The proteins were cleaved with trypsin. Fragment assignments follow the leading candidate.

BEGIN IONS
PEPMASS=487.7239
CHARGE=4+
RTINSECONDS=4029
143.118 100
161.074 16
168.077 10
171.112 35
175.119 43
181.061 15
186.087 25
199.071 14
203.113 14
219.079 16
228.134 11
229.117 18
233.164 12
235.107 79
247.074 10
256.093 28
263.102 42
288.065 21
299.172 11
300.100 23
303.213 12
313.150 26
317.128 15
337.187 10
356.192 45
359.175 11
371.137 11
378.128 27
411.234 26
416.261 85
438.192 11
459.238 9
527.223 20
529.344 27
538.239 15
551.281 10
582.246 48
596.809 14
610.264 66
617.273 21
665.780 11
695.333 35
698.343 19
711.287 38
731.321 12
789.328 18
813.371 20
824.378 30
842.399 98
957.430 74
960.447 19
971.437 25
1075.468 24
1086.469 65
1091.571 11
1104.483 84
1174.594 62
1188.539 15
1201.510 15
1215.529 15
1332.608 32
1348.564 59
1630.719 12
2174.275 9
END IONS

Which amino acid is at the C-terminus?
Arginine (R).

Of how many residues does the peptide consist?
It has 14 residues.

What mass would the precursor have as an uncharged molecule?
1946.866 Da, i.e. (m/z − 1.00728) × 4.

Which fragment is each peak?
175.119 -> y1 +R, 303.213 -> y2 +K, 711.287 -> y3 +C[Glutathione], 824.378 -> y4 +I, 971.437 -> y5 +F, 1086.469 -> y6 +D, 617.273 -> y7 2+ +F, 1348.564 -> y8 +D, 731.321 -> y9 2+ +L, 171.112 -> b2 +AV, 299.172 -> b3 +Q, 356.192 -> b4 +G, 1215.529 -> y7-H2O, 665.780 -> y8-H2O 2+, 143.118 -> a2, 317.128 -> int QGM, 378.128 -> int DFD

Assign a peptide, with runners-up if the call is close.
AVQGMLDFDFIC[Glutathione]KR
Confidence in the match: 0.90

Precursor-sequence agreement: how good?
m/z (calc) = 487.7245; error = -1.2 ppm.

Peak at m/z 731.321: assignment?
The ion at m/z 731.321 is y9 2+, corresponding to the last 9 residues (LDFDFICKR), charge 2+.